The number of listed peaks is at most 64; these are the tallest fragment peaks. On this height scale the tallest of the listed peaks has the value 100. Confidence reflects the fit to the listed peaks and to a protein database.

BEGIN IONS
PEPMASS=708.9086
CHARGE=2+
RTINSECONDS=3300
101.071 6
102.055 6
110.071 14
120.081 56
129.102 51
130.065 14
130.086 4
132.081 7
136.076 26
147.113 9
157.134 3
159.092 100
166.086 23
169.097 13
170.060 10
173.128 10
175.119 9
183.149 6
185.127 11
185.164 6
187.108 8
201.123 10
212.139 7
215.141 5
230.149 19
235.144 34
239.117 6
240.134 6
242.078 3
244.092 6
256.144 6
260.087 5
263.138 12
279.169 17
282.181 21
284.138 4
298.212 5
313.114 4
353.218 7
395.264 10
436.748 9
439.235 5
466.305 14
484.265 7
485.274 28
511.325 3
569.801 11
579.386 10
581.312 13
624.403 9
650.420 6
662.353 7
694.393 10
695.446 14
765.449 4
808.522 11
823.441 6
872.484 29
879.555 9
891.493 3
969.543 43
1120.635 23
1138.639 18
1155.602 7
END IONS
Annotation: 166.086: y1 +F | 279.169: y2 +I | 230.149: b2 +TK | 511.325: b5 +PAI | 624.403: b6 +L | 695.446: b7 +A | 808.522: b8 +L | 879.555: b9 +A | 1138.639: b12 +DGS | 212.139: b2-18 | 1120.635: b12-18 | 242.078: int(DGS-18) | 244.092: int(ADG) | 260.087: int(DGS) | 282.181: int(PAI) | 298.212: int(AIL) | 395.264: int(PAIL) | 579.386: int(PAILAL) | 120.081: immonium F
Proposed peptide: TKPAILALADGSIF, probability 0.99
PTMs: none; Chemical formula: C66H109N15O19; Intensity explained: 31%; Bonds covered: 8 of 13; Termini: one end was not made by the enzyme

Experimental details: The digestion used trypsin. Measurements were performed with Q Exactive as the instrument.